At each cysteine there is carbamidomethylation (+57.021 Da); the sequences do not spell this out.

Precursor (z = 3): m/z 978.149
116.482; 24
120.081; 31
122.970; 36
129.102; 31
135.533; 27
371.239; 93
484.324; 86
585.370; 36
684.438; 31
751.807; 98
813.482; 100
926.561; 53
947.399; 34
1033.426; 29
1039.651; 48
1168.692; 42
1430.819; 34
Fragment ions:
y3 371.239
y4 484.324
y5 585.370
y6 684.438
y7 813.482
y8 926.561
y9 1039.651
y10 1168.692
y12 1430.819
b11 1033.426
b16 2+ 751.807
b19 2+ 947.399
Proposed peptide: SPGDGHNAPAEGPEGEYVELLEVTLPVR
Certainty: 90%
Formula: C128H198N34O45; Monoisotopic mass: 2931.4250 Da; Bonds covered: 10 of 27; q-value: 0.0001; Protein match: Rho guanine nucleotide exchange factor 40 (Arhgef40, Q3UPH7); Residues: 226-253; Species: Mus musculus; Precursor neutral mass: 2931.425 Da; Order not shown by the fragments: S1-E11, G12-E16, Y17-V18, P26-R28

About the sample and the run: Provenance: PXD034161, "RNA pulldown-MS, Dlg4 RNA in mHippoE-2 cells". Taxon: Mus musculus. Experimental condition: strain: mHippoE-2; material: hippocampal cell line lysate; extract: RNA pulldown, streptavidin-agarose, biotin elution. The digest was prepared with trypsin. Instrument for these spectra: Q Exactive HF.